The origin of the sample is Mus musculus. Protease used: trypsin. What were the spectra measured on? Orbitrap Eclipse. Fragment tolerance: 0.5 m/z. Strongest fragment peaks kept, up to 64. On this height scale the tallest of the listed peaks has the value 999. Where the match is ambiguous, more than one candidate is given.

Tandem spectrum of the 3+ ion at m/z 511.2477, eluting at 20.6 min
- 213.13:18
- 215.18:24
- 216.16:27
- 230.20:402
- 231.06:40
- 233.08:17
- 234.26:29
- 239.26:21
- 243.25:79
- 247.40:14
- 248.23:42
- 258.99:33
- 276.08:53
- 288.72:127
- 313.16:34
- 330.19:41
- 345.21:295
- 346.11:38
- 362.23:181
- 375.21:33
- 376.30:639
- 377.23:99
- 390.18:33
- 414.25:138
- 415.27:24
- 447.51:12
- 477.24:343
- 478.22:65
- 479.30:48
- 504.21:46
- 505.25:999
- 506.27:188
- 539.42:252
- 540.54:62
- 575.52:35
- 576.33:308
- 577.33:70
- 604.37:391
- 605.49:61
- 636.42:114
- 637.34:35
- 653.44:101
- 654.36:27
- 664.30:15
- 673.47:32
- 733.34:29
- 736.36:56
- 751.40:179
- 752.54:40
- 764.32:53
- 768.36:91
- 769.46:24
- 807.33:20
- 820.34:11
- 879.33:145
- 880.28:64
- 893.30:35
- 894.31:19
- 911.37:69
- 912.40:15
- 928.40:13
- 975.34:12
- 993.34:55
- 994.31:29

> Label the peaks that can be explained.
- 345.21: b1+
- 376.30: y1+
- 377.23: y1+ 13C
- 477.24: a2+
- 505.25: b2+
- 506.27: b2+ 13C
- 539.42: y2+
- 540.54: y2+ 13C
- 576.33: a3+
- 604.37: b3+
- 605.49: b3+ 13C
- 636.42: y3-NH3+
- 637.34: y3-NH3+ 13C
- 653.44: y3+
- 654.36: y3+ 13C
- 751.40: y4-NH3+
- 752.54: y4-NH3+ 13C
- 764.32: b4+
- 768.36: y4+
- 769.46: y4+ 13C
- 879.33: b5+
- 880.28: b5+ 13C
- 928.40: y5+
- 993.34: b6+
- 994.31: b6+ 13C

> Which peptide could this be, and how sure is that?
[TMT6plex]-DC[Carbamidomethyl]VC[Carbamidomethyl]DNYK[TMT6plex], confident

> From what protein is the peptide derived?
Epithelial cell adhesion molecule (Epcam, Q99JW5), residues 26 to 33.

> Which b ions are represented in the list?
b1, b2, b3, b4, b5 and b6.

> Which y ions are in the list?
y1, y2, y3, y4 and y5.

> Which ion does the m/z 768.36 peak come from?
Peak m/z 768.36 -> y4+: the last 4 residues (DNYK), charge 1+.